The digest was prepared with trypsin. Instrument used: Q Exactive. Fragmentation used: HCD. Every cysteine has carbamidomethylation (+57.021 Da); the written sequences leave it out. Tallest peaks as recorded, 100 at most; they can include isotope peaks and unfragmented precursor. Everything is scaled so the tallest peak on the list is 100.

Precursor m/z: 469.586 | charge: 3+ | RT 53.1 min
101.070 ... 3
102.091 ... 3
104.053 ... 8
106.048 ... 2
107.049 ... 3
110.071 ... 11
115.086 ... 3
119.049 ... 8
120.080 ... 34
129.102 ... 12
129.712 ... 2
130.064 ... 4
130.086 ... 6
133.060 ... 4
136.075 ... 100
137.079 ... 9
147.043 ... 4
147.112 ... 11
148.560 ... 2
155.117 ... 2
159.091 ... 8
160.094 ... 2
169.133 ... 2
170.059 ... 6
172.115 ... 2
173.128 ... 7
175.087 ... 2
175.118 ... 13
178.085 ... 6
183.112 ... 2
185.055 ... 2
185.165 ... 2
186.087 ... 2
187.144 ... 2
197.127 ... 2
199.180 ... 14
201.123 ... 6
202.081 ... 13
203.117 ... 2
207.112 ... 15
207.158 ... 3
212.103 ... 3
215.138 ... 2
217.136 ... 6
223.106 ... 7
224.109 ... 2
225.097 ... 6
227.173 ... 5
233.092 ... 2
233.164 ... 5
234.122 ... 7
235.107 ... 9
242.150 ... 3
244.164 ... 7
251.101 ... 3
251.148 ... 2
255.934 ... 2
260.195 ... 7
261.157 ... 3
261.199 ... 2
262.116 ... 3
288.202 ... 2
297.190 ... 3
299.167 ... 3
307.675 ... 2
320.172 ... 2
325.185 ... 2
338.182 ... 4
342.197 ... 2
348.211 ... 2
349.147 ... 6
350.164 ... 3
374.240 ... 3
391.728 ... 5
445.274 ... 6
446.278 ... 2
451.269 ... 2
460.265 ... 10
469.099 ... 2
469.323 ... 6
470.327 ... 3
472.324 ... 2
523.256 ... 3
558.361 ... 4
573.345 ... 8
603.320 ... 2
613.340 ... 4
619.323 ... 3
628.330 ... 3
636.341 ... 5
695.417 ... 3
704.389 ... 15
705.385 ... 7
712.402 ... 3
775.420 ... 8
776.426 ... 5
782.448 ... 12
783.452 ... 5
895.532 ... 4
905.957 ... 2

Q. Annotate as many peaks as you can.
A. y1 = 147.112, y2 = 260.195, y3 = 374.240, y4 = 445.274, y5 = 558.361, y6 = 695.417, y6++ = 348.211, y7 = 782.448, y7++ = 391.728, y8 = 895.532, b2 = 251.101, y1-H2O = 129.102, y1-NH3 = 130.086, y11-H2O++ = 613.340, b2-H2O = 233.092, a2 = 223.106, int(LAN) = 299.167, int(ISH-H2O) = 320.172, int(ISH) = 338.182, int(SNF) = 349.147, immonium H = 110.071, immonium F = 120.080, immonium Y = 136.075, immonium Y iso1 = 137.079, a2 iso1 = 224.109, y2 iso1 = 261.199, y4 iso1 = 446.278, y7 iso1 = 783.452

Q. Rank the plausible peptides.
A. YSNFISHLANIK (99%)

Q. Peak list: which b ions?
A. b2.

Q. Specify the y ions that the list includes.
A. y1, y2, y3, y4, y5, y6, y7 and y8.

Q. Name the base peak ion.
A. You are looking at immonium Y at m/z 136.075, which corresponds to the immonium ion of tyrosine.